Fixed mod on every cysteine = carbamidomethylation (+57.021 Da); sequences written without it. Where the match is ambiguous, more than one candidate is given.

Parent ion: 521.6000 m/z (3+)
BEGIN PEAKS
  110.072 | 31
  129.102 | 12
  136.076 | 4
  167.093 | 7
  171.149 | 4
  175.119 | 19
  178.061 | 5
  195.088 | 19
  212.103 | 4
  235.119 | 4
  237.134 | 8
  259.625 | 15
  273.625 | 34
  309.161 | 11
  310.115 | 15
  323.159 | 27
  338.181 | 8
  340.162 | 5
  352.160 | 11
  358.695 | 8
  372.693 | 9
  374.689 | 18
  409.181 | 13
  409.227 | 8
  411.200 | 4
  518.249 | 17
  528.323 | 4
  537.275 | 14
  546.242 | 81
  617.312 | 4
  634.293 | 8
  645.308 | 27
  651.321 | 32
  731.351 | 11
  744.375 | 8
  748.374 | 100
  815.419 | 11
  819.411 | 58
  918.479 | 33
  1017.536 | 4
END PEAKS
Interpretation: GHDVHVVAPNQAYR [0.99]
Mods: none | Mass error: +2.0 ppm | Share of listed intensity explained: 91% | Bond coverage: 12 of 13 | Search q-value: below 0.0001
Fragment assignments: 748.37 = y6, 546.24 = b5, 819.41 = y7, 273.63 = b5++, 918.48 = y8, 651.32 = y5, 110.07 = imm H, 323.16 = b6++, 645.31 = b6, 175.12 = y1, 195.09 = b2, 374.69 = y6++, 518.25 = a5, 310.12 = b3, 537.28 = y4, 409.18 = b4, 352.16 = internal HDV, 731.35 = y6-NH3, 815.42 = b8, 372.69 = b7++, 237.13 = internal VH, 338.18 = y2, 634.29 = y5-NH3, 744.38 = b7, 409.23 = y3, 167.09 = a2, 340.16 = internal PNQ, 136.08 = imm Y, 212.10 = internal PN, 617.31 = a6, 411.20 = internal APNQ, 1017.54 = y9

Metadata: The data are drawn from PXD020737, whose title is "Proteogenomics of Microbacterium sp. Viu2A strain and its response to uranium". Biological source: Microbacterium sp. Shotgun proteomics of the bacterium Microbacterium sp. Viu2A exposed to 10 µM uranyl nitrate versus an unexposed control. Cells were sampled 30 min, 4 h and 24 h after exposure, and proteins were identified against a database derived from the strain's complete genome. Cleaved with trypsin. MS instrument: Q Exactive HF.